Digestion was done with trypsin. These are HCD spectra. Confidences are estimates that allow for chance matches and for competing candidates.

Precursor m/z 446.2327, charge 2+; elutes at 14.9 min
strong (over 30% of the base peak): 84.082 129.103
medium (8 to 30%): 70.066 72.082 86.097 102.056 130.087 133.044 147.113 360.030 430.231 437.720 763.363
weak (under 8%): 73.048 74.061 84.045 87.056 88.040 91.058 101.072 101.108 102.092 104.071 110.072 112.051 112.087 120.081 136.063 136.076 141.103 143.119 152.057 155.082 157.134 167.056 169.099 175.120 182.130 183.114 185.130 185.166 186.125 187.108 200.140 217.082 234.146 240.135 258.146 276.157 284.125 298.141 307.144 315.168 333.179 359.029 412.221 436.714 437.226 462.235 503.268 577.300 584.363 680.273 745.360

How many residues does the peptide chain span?
8 residues long.

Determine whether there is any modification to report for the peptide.
Modifications to report: none.

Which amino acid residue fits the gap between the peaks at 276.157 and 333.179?
The observed gap, 57.022, agrees with the residue mass of glycine (G), 57.021.

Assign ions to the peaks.
147.113 y1 +K
276.157 y2 +E
333.179 y3 +G
430.231 y4 +P
577.300 y5 +F
763.363 y7 +GE
186.125 b2 +KG
315.168 b3 +E
462.235 b4 +F
745.360 b7 +PGE
129.103 y1-H2O
130.087 y1-NH3
258.146 y2-H2O
412.221 y4-H2O
169.099 b2-NH3
298.141 b3-NH3
101.108 a1
437.226 p-H2O²⁺
437.720 p-NH3²⁺
284.125 int PGE
70.066 immonium P
84.045 immonium E-H2O
84.082 immonium K-NH3
102.056 immonium E
120.081 immonium F

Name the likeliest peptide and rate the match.
KGEFPGEK (almost certain)

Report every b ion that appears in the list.
b2, b3, b4 and b7.

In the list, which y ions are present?
y1, y2, y3, y4, y5 and y7.

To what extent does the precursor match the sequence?
That is an error of +1.2 ppm, since the calculated m/z is 446.2322.

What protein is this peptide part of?
General transcription factor 3C polypeptide 1 (GTF3C1, Q12789), residues 1233 to 1240.